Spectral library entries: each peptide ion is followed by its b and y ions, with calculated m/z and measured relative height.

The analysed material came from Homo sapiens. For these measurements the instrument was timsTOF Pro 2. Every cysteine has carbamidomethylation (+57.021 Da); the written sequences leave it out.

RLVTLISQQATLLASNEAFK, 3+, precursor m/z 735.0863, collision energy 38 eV
369.2609 = 0.54 = b_3+, 494.2609 = 0.19 = y_4+, 520.3166 = 0.31 = b_9++, 555.8351 = 1.00 = b_10++
583.3926 = 0.52 = b_5+, 606.3589 = 0.34 = b_11++, 608.3038 = 0.20 = y_5+, 695.3359 = 0.42 = y_6+
696.4767 = 0.97 = b_6+, 754.9616 = 0.55 = b_14++, 766.3730 = 0.39 = y_7+, 783.5087 = 0.50 = b_7+
879.4570 = 0.83 = y_8+, 911.5673 = 0.28 = b_8+, 992.5411 = 0.42 = y_9+, 1039.6259 = 0.19 = b_9+
1093.5887 = 0.19 = y_10+, 1110.6630 = 0.15 = b_10+, 1164.6259 = 0.15 = y_11+, 1211.7107 = 0.19 = b_11+
1292.6844 = 0.18 = y_12+, 1324.7947 = 0.08 = b_12+

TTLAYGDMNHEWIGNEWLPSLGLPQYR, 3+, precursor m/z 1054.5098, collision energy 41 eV
550.2872 = 0.66 = b_5+, 563.2936 = 0.61 = y_4+, 572.3297 = 0.89 = y_10++, 729.8906 = 1.00 = y_12++
733.3992 = 0.93 = y_6+, 1030.5680 = 0.75 = y_9+, 1066.4807 = 0.60 = b_18++, 1143.6521 = 0.56 = y_10+
1243.5759 = 0.43 = b_22++, 1458.7739 = 0.51 = y_12+

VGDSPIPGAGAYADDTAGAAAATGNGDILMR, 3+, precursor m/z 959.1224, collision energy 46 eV
359.1561 = 0.28 = b_4+, 419.2435 = 0.17 = y_3+, 456.2089 = 0.15 = b_5+, 524.2662 = 0.20 = y_10++
532.3276 = 0.32 = y_4+, 569.2930 = 1.00 = b_6+, 595.3033 = 0.07 = y_12++, 630.8219 = 0.29 = y_13++
659.3326 = 0.21 = y_14++, 666.3457 = 0.20 = b_7+, 704.3760 = 0.17 = y_6+, 723.3672 = 0.18 = b_8+
794.4043 = 0.08 = b_9+, 818.4189 = 0.09 = y_7+, 851.4258 = 0.21 = b_10+, 875.4404 = 0.37 = y_8+
922.4629 = 0.14 = b_11+, 976.4880 = 0.29 = y_9+, 1047.5251 = 0.43 = y_10+, 1085.5262 = 0.21 = b_12+
1118.5623 = 0.18 = y_11+, 1154.0371 = 0.18 = y_25++, 1156.5634 = 0.19 = b_13+, 1189.5994 = 0.12 = y_12+
1260.6365 = 0.17 = y_13+, 1317.6580 = 0.15 = y_14+, 1388.6951 = 0.17 = y_15+, 1558.7020 = 0.13 = b_17+

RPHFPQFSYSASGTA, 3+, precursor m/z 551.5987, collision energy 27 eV
254.1611 = 0.55 = b_2+, 269.6479 = 0.05 = b_4++, 382.2036 = 0.61 = b_6++, 391.2201 = 0.44 = b_3+
455.7378 = 0.55 = b_7++, 499.2538 = 0.10 = b_8++, 538.2885 = 0.49 = b_4+, 580.7855 = 0.46 = b_9++
624.3015 = 0.56 = b_10++, 659.8200 = 1.00 = b_11++, 700.3175 = 0.05 = y_13++, 703.3360 = 0.78 = b_12++
731.8467 = 0.20 = b_13++, 763.3998 = 0.25 = b_6+, 782.3706 = 0.40 = b_14++, 910.4683 = 0.34 = b_7+
997.5002 = 0.14 = b_8+, 1115.5004 = 0.20 = y_11+, 1160.5636 = 0.40 = b_9+

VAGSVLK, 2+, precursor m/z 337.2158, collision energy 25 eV
228.1343 = 0.17 = b_3+, 260.1969 = 0.16 = y_2+, 315.1663 = 0.41 = b_4+, 446.2973 = 0.10 = y_4+
503.3188 = 0.71 = y_5+, 574.3559 = 1.00 = y_6+

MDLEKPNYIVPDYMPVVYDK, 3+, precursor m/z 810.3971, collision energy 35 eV
247.0747 = 0.21 = b_2+, 414.6996 = 0.27 = b_7++, 425.2031 = 0.18 = y_3+, 489.2014 = 0.16 = b_4+
496.2313 = 0.36 = b_8++, 524.2715 = 0.22 = y_4+, 552.7733 = 0.28 = b_9++, 602.3076 = 0.19 = b_10++
613.7917 = 1.00 = y_10++, 617.2963 = 0.15 = b_5+, 663.3259 = 0.40 = y_11++, 720.3926 = 0.44 = y_6+
789.8791 = 0.21 = b_13++, 828.3920 = 0.13 = b_7+, 851.4332 = 0.21 = y_7+, 855.3993 = 0.33 = b_14++
991.4553 = 0.20 = b_8+, 1002.9941 = 0.21 = b_17++, 1014.4965 = 0.13 = y_8+, 1092.0583 = 0.03 = y_18++
1104.5394 = 0.54 = b_9+, 1129.5234 = 0.15 = y_9+, 1149.5718 = 0.23 = y_19++, 1203.6078 = 0.31 = b_10+
1226.5762 = 0.46 = y_10+, 1325.6447 = 0.15 = y_11+, 1578.7509 = 0.08 = b_13+

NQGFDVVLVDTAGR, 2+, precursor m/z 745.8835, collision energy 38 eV
300.1302 = 0.39 = b_3+, 404.2252 = 0.63 = y_4+, 447.1987 = 0.22 = b_4+, 519.2521 = 0.73 = y_5+
562.2256 = 0.27 = b_5+, 618.3206 = 0.16 = y_6+, 661.2940 = 0.11 = b_6+, 731.4046 = 0.65 = y_7+
760.3624 = 0.25 = b_7+, 830.4730 = 1.00 = y_8+, 873.4465 = 0.14 = b_8+, 929.5414 = 0.19 = y_9+
972.5149 = 0.17 = b_9+, 1044.5684 = 0.43 = y_10+, 1087.5419 = 0.18 = b_10+, 1191.6368 = 0.13 = y_11+
1248.6583 = 0.38 = y_12+, 1259.6266 = 0.23 = b_12+